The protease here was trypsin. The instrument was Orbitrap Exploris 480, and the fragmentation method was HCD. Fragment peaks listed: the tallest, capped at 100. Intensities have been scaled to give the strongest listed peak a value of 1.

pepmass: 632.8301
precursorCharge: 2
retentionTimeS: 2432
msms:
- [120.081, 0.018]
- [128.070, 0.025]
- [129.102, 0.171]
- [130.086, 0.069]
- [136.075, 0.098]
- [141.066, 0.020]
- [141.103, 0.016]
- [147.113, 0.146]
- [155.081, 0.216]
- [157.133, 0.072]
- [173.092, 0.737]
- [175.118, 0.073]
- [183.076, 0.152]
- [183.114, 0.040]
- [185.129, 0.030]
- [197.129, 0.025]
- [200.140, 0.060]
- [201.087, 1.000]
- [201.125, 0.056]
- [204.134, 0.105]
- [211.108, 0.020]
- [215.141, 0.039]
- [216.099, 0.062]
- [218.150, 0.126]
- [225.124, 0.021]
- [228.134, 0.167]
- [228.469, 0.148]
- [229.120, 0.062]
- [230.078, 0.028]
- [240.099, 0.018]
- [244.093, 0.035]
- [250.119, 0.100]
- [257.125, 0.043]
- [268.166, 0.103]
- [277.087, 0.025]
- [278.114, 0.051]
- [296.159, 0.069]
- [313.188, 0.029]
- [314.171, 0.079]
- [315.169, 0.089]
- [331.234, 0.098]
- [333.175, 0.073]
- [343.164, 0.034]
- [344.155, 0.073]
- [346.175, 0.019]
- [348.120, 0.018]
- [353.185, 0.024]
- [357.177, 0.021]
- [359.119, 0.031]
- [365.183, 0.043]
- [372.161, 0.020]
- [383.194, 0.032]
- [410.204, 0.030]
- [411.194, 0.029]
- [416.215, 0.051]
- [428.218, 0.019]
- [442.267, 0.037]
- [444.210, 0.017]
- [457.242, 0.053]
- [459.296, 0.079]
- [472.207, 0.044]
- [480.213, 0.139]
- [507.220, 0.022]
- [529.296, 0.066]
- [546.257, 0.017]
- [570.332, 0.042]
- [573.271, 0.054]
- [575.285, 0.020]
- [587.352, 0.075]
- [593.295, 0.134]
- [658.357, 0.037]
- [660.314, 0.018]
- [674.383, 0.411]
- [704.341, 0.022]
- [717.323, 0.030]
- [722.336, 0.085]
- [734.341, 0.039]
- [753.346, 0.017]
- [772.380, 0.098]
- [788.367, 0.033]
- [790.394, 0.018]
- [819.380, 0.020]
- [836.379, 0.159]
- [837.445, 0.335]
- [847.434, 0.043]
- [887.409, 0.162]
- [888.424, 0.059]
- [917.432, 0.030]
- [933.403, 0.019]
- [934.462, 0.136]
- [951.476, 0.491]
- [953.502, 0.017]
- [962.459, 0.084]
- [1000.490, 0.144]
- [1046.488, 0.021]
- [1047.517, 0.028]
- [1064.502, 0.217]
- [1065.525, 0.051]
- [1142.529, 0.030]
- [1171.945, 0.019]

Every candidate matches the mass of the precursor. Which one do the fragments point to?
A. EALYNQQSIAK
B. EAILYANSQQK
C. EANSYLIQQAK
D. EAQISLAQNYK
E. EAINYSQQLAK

Chosen: E (EAINYSQQLAK).

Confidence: 0.99
Ions assigned: 129.102 (y1-H2O), 130.086 (y1-NH3), 136.075 (immonium Y), 147.113 (y1), 157.133 (int. AI-CO), 173.092 (a2), 183.076 (b2-H2O), 185.129 (int. AI), 200.140 (y2-H2O), 201.087 (b2), 201.125 (y2-NH3), 216.099 (int. SQ), 218.150 (y2), 228.134 (int. IN), 250.119 (int. NY-CO), 257.125 (int. QQ), 278.114 (int. NY), 296.159 (b3-H2O), 313.188 (int. QLA), 314.171 (b3), 331.234 (y3), 344.155 (int. SQQ), 410.204 (b4-H2O), 428.218 (b4), 442.267 (y4-NH3), 457.242 (int. SQQL), 459.296 (y4), 507.220 (int. YSQQ), 573.271 (b5-H2O), 587.352 (y5), 674.383 (y6), 837.445 (y7), 934.462 (y8-NH3), 1047.517 (b9)
Likely interfering peptide: AELDNELM(ox)EGK [z=2] - 204.134 (y2), 333.175 (y3), 480.213 (y4), 593.295 (y5), 722.336 (y6), 836.379 (y7)